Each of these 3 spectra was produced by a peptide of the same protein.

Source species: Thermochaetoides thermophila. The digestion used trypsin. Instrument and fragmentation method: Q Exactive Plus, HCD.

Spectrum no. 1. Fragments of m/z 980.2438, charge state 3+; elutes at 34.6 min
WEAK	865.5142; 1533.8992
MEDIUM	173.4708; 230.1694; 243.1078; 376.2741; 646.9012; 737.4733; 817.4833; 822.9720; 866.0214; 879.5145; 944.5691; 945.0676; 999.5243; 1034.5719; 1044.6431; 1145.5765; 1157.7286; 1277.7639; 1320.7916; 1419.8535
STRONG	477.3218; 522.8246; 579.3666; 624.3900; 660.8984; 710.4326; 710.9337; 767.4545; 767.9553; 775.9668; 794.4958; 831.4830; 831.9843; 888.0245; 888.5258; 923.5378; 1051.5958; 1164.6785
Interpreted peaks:
y1 +K[+229.1629] 376.2741
y2 +T 477.3218
y3 +F 624.3900
y4 +I 737.4733
y5 +G 794.4958
y6 +E 923.5378
y7 +Q 1051.5958
y8 +L 1164.6785
y9 +L 1277.7639
b5 1044.6431
b5(2+) 522.8246
b6 +I 1157.7286
b6(2+) 579.3666
b7 +Y 1320.7916
b7(2+) 660.8984
b8 +V 1419.8535
b8(2+) 710.4326
b9 +N 1533.8992
b9(2+) 767.4545
b10(2+) +Q 831.4830
b11(2+) +L 888.0245
b12(2+) +L 944.5691
y7-NH3 1034.5719
b10-NH3(2+) 822.9720
b11-NH3(2+) 879.5145
NQ internal 243.1078
intact tag 230.1694
b8(2+) iso1 710.9337
b9(2+) iso1 767.9553
b10(2+) iso1 831.9843
b11(2+) iso1 888.5258
b12(2+) iso1 945.0676
Putative IDs: {"[+229.1629]-K[+229.1629]TQLDIYVNQLLQEGIFTK[+229.1629]": 0.99}

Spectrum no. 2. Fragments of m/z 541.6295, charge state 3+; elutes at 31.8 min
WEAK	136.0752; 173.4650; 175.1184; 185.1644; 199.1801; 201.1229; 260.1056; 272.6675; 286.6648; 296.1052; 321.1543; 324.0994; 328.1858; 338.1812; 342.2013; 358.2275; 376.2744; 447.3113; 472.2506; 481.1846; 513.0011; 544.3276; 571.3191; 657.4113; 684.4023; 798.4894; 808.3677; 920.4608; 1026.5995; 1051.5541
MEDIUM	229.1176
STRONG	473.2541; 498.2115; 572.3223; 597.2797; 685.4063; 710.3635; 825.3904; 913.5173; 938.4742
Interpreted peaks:
y1 +R 175.1184
y2 +Y 338.1812
y3 +C[+57.0215] 498.2115
y4 +V 597.2797
y5 +L 710.3635
y6 +D 825.3904
y7 +I 938.4742
y8 +I 1051.5541
b1 +[+229.1629]-Q 358.2275
b2 +D 473.2541
b3 +V 572.3223
b4 +I 685.4063
b5 +I 798.4894
b6 +D 913.5173
b7 +L 1026.5995
y2-NH3 321.1543
y3-NH3 481.1846
y6-NH3 808.3677
y7-H2O 920.4608
a3 544.3276
a4 657.4113
ID-CO internal 201.1229
ID internal 229.1176
VC[+57.0215] internal 260.1056
C[+57.0215]Y-CO internal 296.1052
C[+57.0215]Y internal 324.0994
DVI internal 328.1858
IID internal 342.2013
imm Y 136.0752
Putative IDs: {"[+229.1629]-QDVIIDLVC[+57.0215]YR": 0.99}

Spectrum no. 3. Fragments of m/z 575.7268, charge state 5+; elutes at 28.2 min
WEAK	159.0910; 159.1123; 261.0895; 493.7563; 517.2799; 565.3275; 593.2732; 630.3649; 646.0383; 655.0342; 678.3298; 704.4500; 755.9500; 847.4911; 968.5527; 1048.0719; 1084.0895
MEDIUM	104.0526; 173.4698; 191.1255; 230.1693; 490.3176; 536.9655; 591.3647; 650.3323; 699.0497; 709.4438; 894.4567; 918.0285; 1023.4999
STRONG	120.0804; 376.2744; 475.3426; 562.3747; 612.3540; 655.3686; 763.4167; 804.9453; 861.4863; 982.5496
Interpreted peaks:
y1 +K[+229.1629] 376.2744
y2 +V 475.3426
y3 +S 562.3747
y4 +F 709.4438
b9(2+) 804.9453
b9(3+) 536.9655
b10(2+) +L 861.4863
b11(2+) +L 918.0285
b11(3+) 612.3540
b12(2+) +E 982.5496
b12(3+) 655.3686
b13(2+) +M 1048.0719
b13(3+) 699.0497
EM internal 261.0895
imm M 104.0526
imm F 120.0804
intact tag 230.1693
Putative IDs: {"[+229.1629]-K[+229.1629]NHVREEQELLEMAFSVK[+229.1629]": 0.99}

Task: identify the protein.
2-oxoglutarate dehydrogenase, mitochondrial (CTHT_0001270, G0RZ09, Chaetomium thermophilum).

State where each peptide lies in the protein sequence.
QDVIIDLVCYR (513-523), KTQLDIYVNQLLQEGIFTK (548-566), KNHVREEQELLEMAFSVK (1018-1035).

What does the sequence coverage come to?
Out of 1042 residues, 48; that is 5%.